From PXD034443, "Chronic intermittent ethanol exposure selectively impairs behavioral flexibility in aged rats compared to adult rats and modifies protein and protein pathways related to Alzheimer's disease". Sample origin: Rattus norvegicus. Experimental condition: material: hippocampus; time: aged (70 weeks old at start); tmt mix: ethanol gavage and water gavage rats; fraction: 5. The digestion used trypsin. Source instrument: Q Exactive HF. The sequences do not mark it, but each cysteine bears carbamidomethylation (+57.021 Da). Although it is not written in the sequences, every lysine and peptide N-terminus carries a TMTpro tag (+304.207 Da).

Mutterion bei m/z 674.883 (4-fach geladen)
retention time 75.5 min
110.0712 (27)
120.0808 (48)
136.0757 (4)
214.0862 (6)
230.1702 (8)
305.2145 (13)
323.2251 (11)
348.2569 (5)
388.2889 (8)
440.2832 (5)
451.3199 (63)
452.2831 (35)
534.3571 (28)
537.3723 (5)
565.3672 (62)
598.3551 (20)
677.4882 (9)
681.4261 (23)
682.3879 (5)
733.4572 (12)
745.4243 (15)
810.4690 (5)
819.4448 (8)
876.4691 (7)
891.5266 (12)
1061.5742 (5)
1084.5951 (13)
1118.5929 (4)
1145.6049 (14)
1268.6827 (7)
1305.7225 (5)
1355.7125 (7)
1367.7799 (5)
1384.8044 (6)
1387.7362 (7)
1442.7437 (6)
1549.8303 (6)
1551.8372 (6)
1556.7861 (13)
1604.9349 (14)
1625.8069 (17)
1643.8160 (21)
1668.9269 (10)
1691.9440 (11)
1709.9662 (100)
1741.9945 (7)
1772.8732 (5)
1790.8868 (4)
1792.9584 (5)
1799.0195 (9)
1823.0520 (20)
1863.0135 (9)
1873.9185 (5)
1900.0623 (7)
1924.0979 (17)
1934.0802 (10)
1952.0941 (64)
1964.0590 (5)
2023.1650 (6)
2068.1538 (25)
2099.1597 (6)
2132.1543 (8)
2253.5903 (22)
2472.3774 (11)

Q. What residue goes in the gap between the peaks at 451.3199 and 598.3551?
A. The spacing comes out at 147.0352. That corresponds to methionine (M) with oxidation, residue mass 147.0354.

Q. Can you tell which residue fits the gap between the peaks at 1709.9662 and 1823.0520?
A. The residue mass of leucine or isoleucine (L/I) is 113.0841, which matches the gap of 113.0858.

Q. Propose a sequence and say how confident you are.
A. {"FIPATGHSLRPLDIEFM[+15.9949]K": "high"}

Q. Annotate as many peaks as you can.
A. imm H = 110.0712 | imm F = 120.0808 | cleaved tag = 305.2145 | y1 = 451.3199 | b1 = 452.2831 | y2-CH4SO = 534.3571 | a2 = 537.3723 | b2 = 565.3672 | y2 = 598.3551 | y3-CH4SO = 681.4261 | b4 = 733.4572 | y3 = 745.4243 | y4-CH4SO = 810.4690 | b6 = 891.5266 | b10-NH3 = 1367.7799 | b10 = 1384.8044 | y11-CH4SO = 1604.9349 | y11 = 1668.9269 | b13-H2O = 1691.9440 | b13 = 1709.9662 | y12-CH4SO = 1741.9945 | y13-CH4SO = 1799.0195 | b14 = 1823.0520 | y13 = 1863.0135 | y14-CH4SO = 1900.0623 | a15 = 1924.0979 | b15-H2O = 1934.0802 | b15 = 1952.0941 | y14 = 1964.0590 | y16-CH4SO = 2068.1538 | b16 = 2099.1597 | y16 = 2132.1543

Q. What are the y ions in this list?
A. y1, y2, y3, y11, y13, y14 and y16.

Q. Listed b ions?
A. b1, b2, b4, b6, b10, b13, b14, b15 and b16.

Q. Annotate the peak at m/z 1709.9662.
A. For m/z 1709.9662, the assignment is b13: the first 13 residues (FIPATGHSLRPLD), charge 1+.

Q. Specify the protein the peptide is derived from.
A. Septin-9 (Septin9, Q9QZR6), residues 394 to 411; it is shared, with other genes numbering 1.